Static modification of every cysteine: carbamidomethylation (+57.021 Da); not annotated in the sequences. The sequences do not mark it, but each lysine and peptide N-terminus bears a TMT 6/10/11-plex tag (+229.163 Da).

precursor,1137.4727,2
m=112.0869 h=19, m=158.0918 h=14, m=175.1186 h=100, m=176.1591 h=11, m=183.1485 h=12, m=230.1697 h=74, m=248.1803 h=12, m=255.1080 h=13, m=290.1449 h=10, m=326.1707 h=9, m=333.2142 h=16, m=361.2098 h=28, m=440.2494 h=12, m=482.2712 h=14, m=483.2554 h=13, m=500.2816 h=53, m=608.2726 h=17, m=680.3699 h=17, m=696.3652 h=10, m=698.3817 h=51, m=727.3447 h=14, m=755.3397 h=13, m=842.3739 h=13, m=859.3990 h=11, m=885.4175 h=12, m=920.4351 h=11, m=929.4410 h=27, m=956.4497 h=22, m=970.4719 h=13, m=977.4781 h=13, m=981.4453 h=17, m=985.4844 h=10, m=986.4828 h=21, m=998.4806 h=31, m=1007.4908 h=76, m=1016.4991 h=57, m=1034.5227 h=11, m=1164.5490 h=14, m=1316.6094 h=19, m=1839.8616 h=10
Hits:
#1 MSCFSRPS(ph)M(ox)S(ph)PTPLDR: 85%
#2 MSCFSRPSM(ox)S(ph)PT(ph)PLDR: 10%
Modified residues: phosphorylation on S8, oxidation on M9 and phosphorylation on S10; Chemical formula: C85[13C]4H147N24[15N]O34P2S3; Calculated monoisotopic mass: 2272.9284 Da; Error: +1.1 ppm; Share of listed intensity explained: 60%; Bond coverage: 9 of 15; Source protein: Serine/arginine repetitive matrix protein 2 (SRRM2, Q9UQ35); Residues: 2114-2129; Measured neutral mass: 2272.931 Da
Marked peaks (first sequence):
- immonium R-NH3, 112.09
- y1-NH3, 158.09
- y1, 175.12
- intact tag, 230.17
- y2, 290.14
- PLD internal, 326.17
- a1, 333.21
- b1, 361.21
- y4-H2O, 482.27
- y4-NH3, 483.26
- y4, 500.28
- b3, 608.27
- y6-H2O, 680.37
- y6, 698.38
- a4, 727.34
- b4, 755.34
- b5, 842.37
- a6, 970.47
- b6-NH3, 981.45
- b6, 998.48
- b8-H3PO4, 1164.55

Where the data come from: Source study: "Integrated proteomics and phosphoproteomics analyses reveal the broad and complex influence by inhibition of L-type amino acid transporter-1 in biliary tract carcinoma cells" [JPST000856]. The biological source of the sample is Homo sapiens. Proteolysis was carried out with trypsin. Run on Q Exactive.